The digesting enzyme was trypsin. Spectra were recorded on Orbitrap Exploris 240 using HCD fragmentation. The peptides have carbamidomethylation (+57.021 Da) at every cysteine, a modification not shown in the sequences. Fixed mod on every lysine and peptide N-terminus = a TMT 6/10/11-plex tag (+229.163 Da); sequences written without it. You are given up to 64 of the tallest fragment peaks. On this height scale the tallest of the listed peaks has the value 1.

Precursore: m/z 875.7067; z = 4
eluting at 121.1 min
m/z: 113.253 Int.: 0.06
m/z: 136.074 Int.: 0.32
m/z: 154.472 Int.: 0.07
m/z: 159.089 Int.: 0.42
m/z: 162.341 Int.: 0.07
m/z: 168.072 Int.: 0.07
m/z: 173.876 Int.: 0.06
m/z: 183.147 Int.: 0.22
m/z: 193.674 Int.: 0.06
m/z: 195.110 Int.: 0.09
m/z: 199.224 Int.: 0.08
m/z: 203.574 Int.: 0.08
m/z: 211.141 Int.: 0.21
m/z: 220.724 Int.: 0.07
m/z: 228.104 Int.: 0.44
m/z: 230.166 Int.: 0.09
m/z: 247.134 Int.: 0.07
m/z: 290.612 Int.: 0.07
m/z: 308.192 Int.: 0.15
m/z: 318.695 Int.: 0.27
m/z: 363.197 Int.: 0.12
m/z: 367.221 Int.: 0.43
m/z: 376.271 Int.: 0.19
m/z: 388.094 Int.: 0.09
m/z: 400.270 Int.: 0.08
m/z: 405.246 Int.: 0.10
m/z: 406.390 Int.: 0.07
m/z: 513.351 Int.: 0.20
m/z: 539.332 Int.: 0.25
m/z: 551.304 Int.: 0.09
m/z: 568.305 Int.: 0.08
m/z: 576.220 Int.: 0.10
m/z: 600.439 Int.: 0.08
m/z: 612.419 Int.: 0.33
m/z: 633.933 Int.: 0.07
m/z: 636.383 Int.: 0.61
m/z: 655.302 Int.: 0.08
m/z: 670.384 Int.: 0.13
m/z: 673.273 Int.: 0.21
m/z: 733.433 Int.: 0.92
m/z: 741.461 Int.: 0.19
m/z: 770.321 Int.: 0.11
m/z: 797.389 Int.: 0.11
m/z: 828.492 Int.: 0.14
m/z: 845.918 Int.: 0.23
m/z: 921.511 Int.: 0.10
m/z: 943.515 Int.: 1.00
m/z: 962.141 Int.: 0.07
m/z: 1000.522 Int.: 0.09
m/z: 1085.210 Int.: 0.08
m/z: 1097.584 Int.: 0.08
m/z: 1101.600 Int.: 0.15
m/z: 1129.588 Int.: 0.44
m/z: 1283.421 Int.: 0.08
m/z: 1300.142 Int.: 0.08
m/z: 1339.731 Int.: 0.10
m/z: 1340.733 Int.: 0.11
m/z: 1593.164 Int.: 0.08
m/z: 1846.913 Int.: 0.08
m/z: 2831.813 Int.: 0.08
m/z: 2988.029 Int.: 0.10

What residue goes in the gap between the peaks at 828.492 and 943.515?
Taking the difference yields 115.023, in agreement with aspartate (D), residue mass 115.027.

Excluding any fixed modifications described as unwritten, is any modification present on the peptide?
No modification to report.

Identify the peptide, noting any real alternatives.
{"GLLVESDWPLYPPLPPPAYEDSTPPYK": "99%"}

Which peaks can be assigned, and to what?
943.515: b7, 733.433: y4, 636.383: y3, 1129.588: b8, 367.221: y4²⁺, 159.089: imm. W, 612.419: b4, 136.074: imm. Y, 318.695: y3²⁺, 539.332: y2, 845.918: y13²⁺, 183.147: int PL-CO, 211.141: int PL, 673.273: int PPAYED, 513.351: b3, 741.461: b5, 376.271: y1, 1101.600: a8, 308.192: int PPL, 828.492: b6, 363.197: int PPPA, 1340.733: b10 isotope, 797.389: y12²⁺, 405.246: int PPLP, 576.220: int PAYED, 921.511: y6, 1339.731: b10, 230.166: whole tag, 195.110: int PP, 400.270: b2, 655.302: int PPPAYE, 568.305: int PLYPP

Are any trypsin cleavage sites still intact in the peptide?
Zero.